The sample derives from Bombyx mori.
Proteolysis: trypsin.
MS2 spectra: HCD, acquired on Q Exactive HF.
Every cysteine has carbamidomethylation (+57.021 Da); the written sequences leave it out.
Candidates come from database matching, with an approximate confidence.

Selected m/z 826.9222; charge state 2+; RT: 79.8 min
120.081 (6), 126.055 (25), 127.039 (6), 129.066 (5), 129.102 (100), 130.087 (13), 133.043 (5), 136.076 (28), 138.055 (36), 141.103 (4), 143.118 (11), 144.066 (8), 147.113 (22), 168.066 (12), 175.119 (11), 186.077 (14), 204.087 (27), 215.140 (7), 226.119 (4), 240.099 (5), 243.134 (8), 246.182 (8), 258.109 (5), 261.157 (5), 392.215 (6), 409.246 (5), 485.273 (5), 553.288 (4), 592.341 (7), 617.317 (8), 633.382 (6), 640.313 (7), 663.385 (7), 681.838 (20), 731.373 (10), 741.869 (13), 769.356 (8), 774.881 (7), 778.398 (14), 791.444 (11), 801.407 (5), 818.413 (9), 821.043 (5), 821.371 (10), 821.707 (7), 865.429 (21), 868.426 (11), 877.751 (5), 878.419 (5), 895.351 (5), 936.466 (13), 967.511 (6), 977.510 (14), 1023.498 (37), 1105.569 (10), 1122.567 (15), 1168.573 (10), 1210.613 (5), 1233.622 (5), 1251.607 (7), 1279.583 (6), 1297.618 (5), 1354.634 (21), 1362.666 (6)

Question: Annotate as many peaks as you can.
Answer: 129.102 y1-H2O; 136.076 imm(Y); 147.113 y1; 1354.634 y12; 741.869 y13²⁺; 130.087 y1-NH3; 143.118 a2; 868.426 y7; 1168.573 y10; 818.413 precursor-NH3²⁺; 246.182 y2; 769.356 y6; 640.313 y5; 392.215 y3-NH3; 133.043 imm(C(cam)); 485.273 b5; 1297.618 y11; 409.246 y3

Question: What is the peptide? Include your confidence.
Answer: GLKGESNVVECAYVK
How sure: almost certain

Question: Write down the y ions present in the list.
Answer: y1, y2, y3, y5, y6, y7, y10, y11, y12 and y13.